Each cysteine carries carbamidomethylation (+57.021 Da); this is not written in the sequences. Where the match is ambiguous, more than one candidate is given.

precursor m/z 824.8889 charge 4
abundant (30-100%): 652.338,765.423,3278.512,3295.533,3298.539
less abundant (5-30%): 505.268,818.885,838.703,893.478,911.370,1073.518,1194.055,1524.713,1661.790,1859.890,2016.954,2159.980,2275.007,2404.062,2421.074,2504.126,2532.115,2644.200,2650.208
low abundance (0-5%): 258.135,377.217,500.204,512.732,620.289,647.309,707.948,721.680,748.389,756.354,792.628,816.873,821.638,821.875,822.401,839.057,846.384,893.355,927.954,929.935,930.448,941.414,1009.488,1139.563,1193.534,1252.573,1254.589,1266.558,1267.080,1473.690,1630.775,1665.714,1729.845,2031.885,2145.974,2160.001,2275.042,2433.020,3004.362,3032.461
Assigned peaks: 377.217 y3 +TTR | 505.268 y4 +Q | 652.338 y5 +F | 765.423 y6 +L | 893.478 y7 +Q | 1252.573 y10 +DDE | 818.885 y13^2+ +PTW | 2031.885 y16 +EEH | 792.628 y25^4+ | 911.370 b7 | 512.732 b8^2+ +L | 929.935 b15^2+ | 620.289 b15^3+ | 2160.001 b17 +WD | 2275.007 b18 +D | 2404.062 b19 +E | 2532.115 b20 +Q | 1266.558 b20^2+ | 748.389 y6-NH3 | 2644.200 y21-NH3 | 893.355 b7-H2O | 821.875 b13-H2O^2+ | 1193.534 b19-H2O^2+ | 3004.362 b24-NH3 | 2504.126 a20
Proposed sequence: EHNRVCDLLKEEHPTWDDEQLFQTTR (prob. 0.99)
Elemental formula: C141H214N42O48S; Theoretical neutral mass: 3295.5316 Da; Cleavages seen: 14 of 25; Taxon: Mus musculus; Precursor neutral mass: 3295.526 Da

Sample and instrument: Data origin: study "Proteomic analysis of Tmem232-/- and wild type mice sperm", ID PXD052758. Sample organism: Mus musculus. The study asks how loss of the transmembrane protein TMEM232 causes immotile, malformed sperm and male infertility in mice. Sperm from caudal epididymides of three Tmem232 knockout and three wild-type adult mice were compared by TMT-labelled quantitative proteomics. The peptides come from proteins digested with trypsin. Instrument for these spectra: timsTOF Pro. Where isotope peaks gave a fragment's charge, it was converted to its singly charged m/z.